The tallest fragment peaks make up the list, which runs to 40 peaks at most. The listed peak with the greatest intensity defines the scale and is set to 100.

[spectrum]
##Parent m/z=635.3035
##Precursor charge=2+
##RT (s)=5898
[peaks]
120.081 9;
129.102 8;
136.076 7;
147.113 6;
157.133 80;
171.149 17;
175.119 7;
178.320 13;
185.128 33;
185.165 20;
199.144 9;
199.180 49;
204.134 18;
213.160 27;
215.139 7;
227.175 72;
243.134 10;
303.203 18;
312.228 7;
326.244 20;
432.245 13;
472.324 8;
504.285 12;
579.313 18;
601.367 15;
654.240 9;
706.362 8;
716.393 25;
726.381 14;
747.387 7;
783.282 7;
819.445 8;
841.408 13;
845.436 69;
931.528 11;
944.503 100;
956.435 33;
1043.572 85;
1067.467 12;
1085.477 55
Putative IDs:
- ALEDDFFEVGK: almost certain, 99%
Elemental formula: C58H84N12O20
Peptide ends: one end was not made by the enzyme
Residues whose order the peaks leave open: A1-L2
Ion assignments: 147.11 y1 | 204.13 y2 | 303.20 y3 | 432.25 y4 | 579.31 y5 | 726.38 y6 | 841.41 y7 | 956.44 y8 | 1085.48 y9 | 185.13 b2 | 129.10 y1-H2O | 1067.47 y9-H2O | 157.13 a2 | 120.08 imm. F

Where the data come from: The sample: organism: Homo sapiens; method: Orbitrap Fusion Lumos, trypsin digest, EThcD. Protein cleavage by trypsin. Spectra were acquired by HCD fragmentation.